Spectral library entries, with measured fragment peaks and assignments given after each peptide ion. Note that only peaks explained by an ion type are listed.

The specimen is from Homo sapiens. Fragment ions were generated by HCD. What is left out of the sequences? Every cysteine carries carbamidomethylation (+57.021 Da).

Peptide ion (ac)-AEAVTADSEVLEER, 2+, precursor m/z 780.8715
175.119 139 y1
201.123 40 internal VT
243.097 465 b2
286.140 44 a3
304.161 133 y2
314.134 999 b3
413.203 215 b4
433.203 119 y3
496.241 134 b5-H2O
514.257 40 b5
546.287 85 y4
567.278 53 b6-H2O
645.355 106 y5
861.428 203 y7
976.460 357 y8
1047.497 272 y9
1130.535 40 y10-H2O
1148.539 960 y10
ID confidence: 0.99